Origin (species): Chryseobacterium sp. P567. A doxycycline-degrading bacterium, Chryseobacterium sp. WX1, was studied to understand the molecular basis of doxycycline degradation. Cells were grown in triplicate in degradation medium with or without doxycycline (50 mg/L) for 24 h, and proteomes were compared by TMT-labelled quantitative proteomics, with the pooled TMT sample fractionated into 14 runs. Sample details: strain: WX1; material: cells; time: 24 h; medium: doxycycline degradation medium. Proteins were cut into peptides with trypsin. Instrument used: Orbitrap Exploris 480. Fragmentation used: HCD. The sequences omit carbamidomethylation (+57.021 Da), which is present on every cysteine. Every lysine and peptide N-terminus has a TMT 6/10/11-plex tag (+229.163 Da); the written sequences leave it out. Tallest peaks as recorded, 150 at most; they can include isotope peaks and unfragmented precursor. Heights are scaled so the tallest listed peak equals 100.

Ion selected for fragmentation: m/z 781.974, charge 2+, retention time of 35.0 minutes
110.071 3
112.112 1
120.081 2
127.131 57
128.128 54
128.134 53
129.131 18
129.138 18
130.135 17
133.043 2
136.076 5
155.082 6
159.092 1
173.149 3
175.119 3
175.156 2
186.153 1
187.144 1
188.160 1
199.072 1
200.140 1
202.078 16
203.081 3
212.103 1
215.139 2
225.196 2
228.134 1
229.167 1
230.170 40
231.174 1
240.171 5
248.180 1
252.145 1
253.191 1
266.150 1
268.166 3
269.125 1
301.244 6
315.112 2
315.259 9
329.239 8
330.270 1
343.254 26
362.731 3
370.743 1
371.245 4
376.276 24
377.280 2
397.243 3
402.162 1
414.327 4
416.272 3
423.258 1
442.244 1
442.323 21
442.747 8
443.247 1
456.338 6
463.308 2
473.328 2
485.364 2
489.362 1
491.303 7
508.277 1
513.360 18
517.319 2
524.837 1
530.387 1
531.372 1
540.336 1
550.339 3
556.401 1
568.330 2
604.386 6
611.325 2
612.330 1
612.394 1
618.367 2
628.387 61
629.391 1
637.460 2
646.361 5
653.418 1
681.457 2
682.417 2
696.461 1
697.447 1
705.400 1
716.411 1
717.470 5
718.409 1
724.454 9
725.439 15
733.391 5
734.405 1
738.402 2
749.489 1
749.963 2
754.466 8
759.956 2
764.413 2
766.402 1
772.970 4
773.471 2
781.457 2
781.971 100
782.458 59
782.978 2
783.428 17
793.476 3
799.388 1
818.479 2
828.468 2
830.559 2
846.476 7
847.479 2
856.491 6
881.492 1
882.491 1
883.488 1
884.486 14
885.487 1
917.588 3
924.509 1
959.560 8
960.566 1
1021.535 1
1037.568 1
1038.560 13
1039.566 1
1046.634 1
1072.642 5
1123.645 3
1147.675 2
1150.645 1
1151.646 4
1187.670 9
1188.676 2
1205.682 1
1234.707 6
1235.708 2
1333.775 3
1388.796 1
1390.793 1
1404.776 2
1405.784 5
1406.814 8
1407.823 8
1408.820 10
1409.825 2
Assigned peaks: 376.276 y1, 491.303 y2, 604.386 y3, 717.470 y4, 830.559 y5, 917.588 y6, 1046.634 y7, 1147.675 y8, 1234.707 y9, 329.239 b1, 416.272 b2, 517.319 b3, 646.361 b4, 733.391 b5, 846.476 b6, 959.560 b7, 1072.642 b8, 1187.670 b9, 828.468 b6-18, 301.244 a1, 618.367 a4, 705.400 a5, 818.479 a6, 772.970 precursor-18^2, 781.971 precursor^2, 443.247 int(ESLL), 230.170 cleaved tag, 127.131 reporter, 128.128 reporter, 128.134 reporter, 129.131 reporter, 129.138 reporter, 130.135 reporter, 231.174 cleaved tag iso1, 377.280 y1 iso1, 773.471 precursor-18^2 iso1, 847.479 b6 iso1, 960.566 b7 iso1, 1188.676 b9 iso1, 1235.708 y9 iso1
Putative peptide: VSTESLLIDK
Estimated probability: 0.99
Formula: C64[13C]8H125N13[15N]2O22
Calculated monoisotopic mass: 1561.9333 Da
Precursor neutral mass: 1561.933 Da
Peptide ends: one end was not made by the enzyme
Order not shown by the fragments: none